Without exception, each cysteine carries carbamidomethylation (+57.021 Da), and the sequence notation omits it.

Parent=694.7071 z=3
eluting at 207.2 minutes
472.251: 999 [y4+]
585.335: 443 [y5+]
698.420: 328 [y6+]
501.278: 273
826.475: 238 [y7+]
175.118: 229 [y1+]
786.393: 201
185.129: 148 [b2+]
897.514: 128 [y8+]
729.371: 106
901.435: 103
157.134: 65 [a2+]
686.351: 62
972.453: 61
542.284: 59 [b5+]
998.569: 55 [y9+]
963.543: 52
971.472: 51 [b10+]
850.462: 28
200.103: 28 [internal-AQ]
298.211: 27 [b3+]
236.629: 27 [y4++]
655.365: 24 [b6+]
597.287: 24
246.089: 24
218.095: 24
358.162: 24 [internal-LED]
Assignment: ALLEDIGSGDITAQLIPAER - 0.99
Mods: none
Molecular formula: C90H152N24O32
Explained intensity: 75%
Cleavages seen: 12 of 19
Protein: Probable nicotinate-nucleotide pyrophosphorylase [carboxylating] (nadC, Q88PR1)
Protein's organism: Pseudomonas putida

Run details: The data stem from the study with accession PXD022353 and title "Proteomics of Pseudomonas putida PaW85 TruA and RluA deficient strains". The sample analysed here came from Pseudomonas putida KT2440. Conditions of this sample: strain: PaW85 (KT2440 isogenic); material: whole cells; genotype: truA deletion; medium: M9 glucose + casamino acids; time: mid-log phase. Cleaved with trypsin. Note that the instrument was LTQ Orbitrap XL.